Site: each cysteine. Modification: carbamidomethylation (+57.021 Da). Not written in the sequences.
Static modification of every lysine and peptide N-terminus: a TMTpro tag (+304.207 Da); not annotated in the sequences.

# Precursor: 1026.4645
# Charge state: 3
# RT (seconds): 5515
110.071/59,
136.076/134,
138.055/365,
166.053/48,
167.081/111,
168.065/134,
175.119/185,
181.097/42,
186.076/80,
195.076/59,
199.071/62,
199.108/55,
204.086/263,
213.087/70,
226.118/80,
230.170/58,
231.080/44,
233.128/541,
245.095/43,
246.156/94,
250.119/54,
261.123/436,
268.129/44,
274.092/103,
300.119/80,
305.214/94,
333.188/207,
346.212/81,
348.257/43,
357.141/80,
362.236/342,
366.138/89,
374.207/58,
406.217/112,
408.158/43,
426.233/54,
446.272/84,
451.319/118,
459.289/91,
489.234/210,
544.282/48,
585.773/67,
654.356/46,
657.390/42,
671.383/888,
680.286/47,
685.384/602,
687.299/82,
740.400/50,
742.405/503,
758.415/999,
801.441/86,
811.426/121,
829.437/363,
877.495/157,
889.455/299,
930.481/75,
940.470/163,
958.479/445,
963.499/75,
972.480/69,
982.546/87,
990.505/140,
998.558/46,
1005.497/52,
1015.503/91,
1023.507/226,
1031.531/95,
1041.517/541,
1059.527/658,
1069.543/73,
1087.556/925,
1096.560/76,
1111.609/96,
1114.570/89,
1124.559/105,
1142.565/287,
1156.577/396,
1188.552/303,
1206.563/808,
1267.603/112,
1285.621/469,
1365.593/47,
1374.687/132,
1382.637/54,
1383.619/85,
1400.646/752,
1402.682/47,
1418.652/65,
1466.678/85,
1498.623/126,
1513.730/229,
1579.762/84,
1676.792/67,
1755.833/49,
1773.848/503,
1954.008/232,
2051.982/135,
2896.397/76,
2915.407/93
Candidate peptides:
1. GPPEGSETM(+15.99)PYIDES(+79.97)PTMSPQLSAR (confident)
PTMs: oxidation on M9 and phosphorylation on S15 | Calculated mass: 3076.3731 Da | Error: -0.5 ppm | Matched intensity: 73% | Bonds covered: 19 of 24 | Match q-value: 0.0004 | From protein: Active breakpoint cluster region-related protein (Abr, A0A0G2JTR4) | Protein positions: 39-63 | Neutral mass: 3076.372 Da | Stretches of unproven order: P3-E4, P10-Y11, D13-S15, P20-Q21
Peak annotations: 175.119 (y1); 246.156 (y2); 333.188 (y3); 446.272 (y4); 671.383 (y6); 758.415 (y7); 889.455 (y8); 990.505 (y9); 1087.556 (y10); 544.282 (y10^2); 1498.623 (y13); 362.236 (b1); 459.289 (b2); 685.384 (b4); 742.405 (b5); 829.437 (b6); 958.479 (b7); 1059.527 (b8); 1206.563 (b9); 1466.678 (b11); 1579.762 (b12); 654.356 (y6-NH3); 740.400 (y7-H2O); 1069.543 (y10-H2O); 1156.577 (y11-H3PO4); 1365.593 (y12-H2O); 1400.646 (y13-H3PO4); 1513.730 (y14-H3PO4); 1773.848 (y16-H3PO4); 811.426 (b6-H2O); 940.470 (b7-H2O); 1041.517 (b8-H2O); 1142.565 (b9-CH4SO); 1188.552 (b9-H2O); 1402.682 (b11-CH4SO); 1676.792 (b13-H2O); 657.390 (a4); 801.441 (a6); 930.481 (a7); 1031.531 (a8); 181.097 (int PT-H2O); 199.108 (int PT); 226.118 (int PQ); 233.128 (int PY-CO); 245.095 (int M(+15.99)P); 261.123 (int PY); 374.207 (int PYI); 408.158 (int M(+15.99)PY); 426.233 (int SPQL); 489.234 (int PYID); 136.076 (Imm-Y); 305.214 (whole tag)

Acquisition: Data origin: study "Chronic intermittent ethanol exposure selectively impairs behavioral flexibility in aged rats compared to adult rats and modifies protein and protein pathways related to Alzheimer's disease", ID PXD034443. Sample origin: Rattus norvegicus. For digestion, trypsin was used. Instrument: Q Exactive HF.